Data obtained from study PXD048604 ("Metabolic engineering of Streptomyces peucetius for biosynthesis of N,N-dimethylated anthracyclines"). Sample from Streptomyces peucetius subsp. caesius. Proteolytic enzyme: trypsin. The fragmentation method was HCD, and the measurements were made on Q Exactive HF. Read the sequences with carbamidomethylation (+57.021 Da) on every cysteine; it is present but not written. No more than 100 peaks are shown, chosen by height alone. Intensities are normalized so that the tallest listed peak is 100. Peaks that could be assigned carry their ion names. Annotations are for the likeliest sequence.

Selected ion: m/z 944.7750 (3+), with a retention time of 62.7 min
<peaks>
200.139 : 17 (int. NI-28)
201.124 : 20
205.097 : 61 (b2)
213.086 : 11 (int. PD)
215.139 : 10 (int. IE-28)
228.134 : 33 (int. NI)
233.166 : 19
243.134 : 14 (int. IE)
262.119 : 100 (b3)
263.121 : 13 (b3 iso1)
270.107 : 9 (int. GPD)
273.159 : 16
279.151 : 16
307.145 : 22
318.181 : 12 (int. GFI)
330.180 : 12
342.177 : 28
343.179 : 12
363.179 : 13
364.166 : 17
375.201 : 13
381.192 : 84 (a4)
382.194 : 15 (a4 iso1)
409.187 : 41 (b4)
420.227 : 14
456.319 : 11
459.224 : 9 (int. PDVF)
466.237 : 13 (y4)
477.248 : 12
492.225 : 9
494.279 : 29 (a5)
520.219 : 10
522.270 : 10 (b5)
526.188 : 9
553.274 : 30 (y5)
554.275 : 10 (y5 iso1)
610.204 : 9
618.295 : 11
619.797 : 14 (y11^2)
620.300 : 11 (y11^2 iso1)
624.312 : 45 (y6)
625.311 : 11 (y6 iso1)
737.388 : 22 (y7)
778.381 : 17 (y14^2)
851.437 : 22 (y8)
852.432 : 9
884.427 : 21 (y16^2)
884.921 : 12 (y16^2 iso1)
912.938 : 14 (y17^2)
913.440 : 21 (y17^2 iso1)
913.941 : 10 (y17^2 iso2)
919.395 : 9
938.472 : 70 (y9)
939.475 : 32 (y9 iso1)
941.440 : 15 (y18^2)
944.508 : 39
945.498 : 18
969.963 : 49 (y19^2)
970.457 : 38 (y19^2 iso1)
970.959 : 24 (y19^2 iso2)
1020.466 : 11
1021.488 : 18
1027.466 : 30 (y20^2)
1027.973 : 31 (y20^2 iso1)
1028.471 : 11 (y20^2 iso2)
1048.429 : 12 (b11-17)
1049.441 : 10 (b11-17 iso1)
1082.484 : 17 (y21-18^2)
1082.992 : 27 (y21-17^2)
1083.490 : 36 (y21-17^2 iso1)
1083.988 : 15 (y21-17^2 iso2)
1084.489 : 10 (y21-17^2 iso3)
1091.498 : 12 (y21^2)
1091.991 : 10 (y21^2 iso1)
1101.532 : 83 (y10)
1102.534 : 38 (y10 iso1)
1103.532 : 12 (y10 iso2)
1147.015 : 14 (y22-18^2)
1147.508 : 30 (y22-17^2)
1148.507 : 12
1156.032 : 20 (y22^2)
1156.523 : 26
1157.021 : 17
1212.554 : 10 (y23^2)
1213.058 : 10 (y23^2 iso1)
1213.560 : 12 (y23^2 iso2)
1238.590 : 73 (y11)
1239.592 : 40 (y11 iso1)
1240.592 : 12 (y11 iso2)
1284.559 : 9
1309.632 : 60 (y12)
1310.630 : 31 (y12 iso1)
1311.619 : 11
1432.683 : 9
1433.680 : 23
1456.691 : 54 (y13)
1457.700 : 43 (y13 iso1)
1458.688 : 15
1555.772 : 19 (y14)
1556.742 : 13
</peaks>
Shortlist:
#1 GFGFIEQDGGGPDVFAHYSNIASSGFR - secure, 99%
Modifications: none
Formula: C128H178N34O40
Calculated monoisotopic mass: 2831.2940 Da
Matched intensity: 77%
Bond coverage: 21 of 26
Organism: Streptomyces peucetius